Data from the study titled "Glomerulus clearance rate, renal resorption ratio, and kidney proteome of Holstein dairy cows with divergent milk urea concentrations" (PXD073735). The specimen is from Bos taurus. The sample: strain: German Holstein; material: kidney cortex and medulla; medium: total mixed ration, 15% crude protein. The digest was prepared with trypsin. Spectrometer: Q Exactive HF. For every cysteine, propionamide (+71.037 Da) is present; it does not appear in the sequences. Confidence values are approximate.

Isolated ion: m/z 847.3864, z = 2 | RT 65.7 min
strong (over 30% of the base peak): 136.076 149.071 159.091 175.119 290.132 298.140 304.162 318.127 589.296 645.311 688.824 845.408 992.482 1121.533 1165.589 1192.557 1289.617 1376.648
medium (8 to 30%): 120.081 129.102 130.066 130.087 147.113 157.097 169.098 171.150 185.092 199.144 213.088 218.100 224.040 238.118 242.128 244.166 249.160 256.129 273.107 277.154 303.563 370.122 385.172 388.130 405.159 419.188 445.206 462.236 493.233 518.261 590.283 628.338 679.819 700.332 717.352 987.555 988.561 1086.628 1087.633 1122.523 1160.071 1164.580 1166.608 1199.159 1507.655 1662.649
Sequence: WMSPAEFQQAVDER
Est. probability: 0.99
Modifications: none | Calculated mass: 1692.7566 Da | Error: +1.0 ppm | Intensity explained: 65% | Cleavages seen: 12 of 13 | Protein match: Phosphoenolpyruvate carboxykinase [GTP], mitochondrial (PCK2, F1MDS3) | Location: 134-147 | Taxon: Bos taurus | Precursor neutral mass: 1692.758 Da | Specificity: one end was not made by the enzyme | Stretches of unproven order: W1-M2
Interpreted peaks: y2 = 304.162 | y11 = 1289.617 | y12 = 1376.648 | y8 = 992.482 | y11++ = 645.311 | a2 = 290.132 | W immonium = 159.091 | b2 = 318.127 | y9 = 1121.533 | y7 = 845.408 | y5 = 589.296 | y1 = 175.119 | y10 = 1192.557 | internal PAE = 298.140 | y12++ = 688.824 | y3 = 419.188 | b3 = 405.159 | y6 = 717.352 | F immonium = 120.081 | internal SPA-H2O = 238.118 | internal SP = 185.092 | internal SPA = 256.129 | internal PA = 169.098 | y4 = 518.261 | internal SP-CO = 157.097 | y12-H2O++ = 679.819 | internal PAEF = 445.206 | internal SPAE = 385.172 | y6-NH3 = 700.332